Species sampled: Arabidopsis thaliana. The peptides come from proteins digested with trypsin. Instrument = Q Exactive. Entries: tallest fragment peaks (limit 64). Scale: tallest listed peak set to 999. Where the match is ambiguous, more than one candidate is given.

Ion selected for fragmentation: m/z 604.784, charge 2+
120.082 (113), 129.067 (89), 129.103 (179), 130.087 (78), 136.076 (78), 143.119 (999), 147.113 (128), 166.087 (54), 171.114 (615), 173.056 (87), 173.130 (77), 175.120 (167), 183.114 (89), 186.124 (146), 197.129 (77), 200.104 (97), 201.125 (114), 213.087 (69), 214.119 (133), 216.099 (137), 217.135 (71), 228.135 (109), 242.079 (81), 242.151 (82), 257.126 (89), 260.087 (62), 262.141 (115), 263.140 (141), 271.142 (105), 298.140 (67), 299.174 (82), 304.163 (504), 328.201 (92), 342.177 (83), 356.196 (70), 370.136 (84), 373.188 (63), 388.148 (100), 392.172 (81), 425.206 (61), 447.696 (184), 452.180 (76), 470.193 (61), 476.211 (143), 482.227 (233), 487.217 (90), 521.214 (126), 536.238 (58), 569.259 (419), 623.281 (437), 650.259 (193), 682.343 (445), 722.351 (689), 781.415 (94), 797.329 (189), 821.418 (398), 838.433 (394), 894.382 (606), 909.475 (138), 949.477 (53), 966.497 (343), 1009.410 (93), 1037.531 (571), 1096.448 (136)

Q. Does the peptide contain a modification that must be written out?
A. Yes, namely deamidation on N1.

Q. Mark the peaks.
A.
* 175.120 = y1 +R
* 304.163 = y2 +E
* 476.211 = y4 +GD
* 623.281 = y5 +F
* 722.351 = y6 +V
* 821.418 = y7 +V
* 949.477 = y8 +Q
* 173.056 = b2 +N(deam)G
* 260.087 = b3 +S
* 388.148 = b4 +Q
* 487.217 = b5 +V
* 242.079 = b3-H2O
* 370.136 = b4-H2O
* 470.193 = b5-NH3
* 569.259 = b6-NH3
* 120.082 = immonium F

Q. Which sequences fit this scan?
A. N(deam)GSQVVFGDER (confidence 98%)

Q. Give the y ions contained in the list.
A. y1, y2, y4, y5, y6, y7 and y8.

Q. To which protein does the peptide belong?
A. Jacalin-related lectin 34 (JAL34, O04310), residues 449 to 459 (other genes whose proteins hold it: 3).

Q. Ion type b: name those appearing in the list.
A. b2, b3, b4 and b5.

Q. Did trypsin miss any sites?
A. None present.